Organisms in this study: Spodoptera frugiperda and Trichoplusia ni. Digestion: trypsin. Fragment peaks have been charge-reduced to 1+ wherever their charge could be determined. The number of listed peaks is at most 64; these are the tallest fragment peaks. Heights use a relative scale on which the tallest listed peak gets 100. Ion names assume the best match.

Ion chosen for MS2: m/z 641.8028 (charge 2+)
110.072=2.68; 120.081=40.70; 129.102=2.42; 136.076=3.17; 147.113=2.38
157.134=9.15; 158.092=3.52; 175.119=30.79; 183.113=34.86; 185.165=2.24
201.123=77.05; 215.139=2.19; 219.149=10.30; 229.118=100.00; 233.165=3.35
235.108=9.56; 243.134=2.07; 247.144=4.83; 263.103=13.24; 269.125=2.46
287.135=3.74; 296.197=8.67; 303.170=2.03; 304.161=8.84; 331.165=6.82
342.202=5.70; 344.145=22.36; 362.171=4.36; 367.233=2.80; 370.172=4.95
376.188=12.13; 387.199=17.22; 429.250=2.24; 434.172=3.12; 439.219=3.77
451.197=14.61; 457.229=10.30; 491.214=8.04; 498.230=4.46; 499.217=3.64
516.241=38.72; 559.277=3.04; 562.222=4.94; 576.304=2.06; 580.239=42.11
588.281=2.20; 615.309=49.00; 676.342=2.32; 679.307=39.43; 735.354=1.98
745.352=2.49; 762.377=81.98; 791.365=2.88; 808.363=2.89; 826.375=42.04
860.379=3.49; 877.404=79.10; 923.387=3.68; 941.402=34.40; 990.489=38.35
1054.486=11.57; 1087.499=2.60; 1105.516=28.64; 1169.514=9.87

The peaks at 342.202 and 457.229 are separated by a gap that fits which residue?
The residue matching the gap of 115.027 is aspartate (D), residue mass 115.027.

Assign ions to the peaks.
imm F = 120.081; y1-NH3+ = 158.092; y1+ = 175.119; a2+ = 201.123; FV-CO internal = 219.149; b2+ = 229.118; DF-CO internal = 235.108; FV internal = 247.144; DF internal = 263.103; y2-NH3+ = 287.135; y2+ = 304.161; b3+ = 342.202; DLD internal = 344.145; DFV internal = 362.171; LDF internal = 376.188; y3-CH4SO+ = 387.199; y3-NH3+ = 434.172; b4-H2O+ = 439.219; y3+ = 451.197; b4+ = 457.229; DLDF internal = 491.214; y4-CH4SO+ = 516.241; y4+ = 580.239; y5-CH4SO+ = 615.309; y5+ = 679.307; y6-CH4SO+ = 762.377; y6-H2O+ = 808.363; y6+ = 826.375; y7-CH4SO+ = 877.404; y7-H2O+ = 923.387; y7+ = 941.402; y8-CH4SO+ = 990.489; y8+ = 1054.486; y9-CH4SO+ = 1105.516; y9+ = 1169.514

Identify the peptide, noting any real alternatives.
LDLDFVEM[Oxidation]ER - secure

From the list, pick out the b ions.
b2, b3 and b4.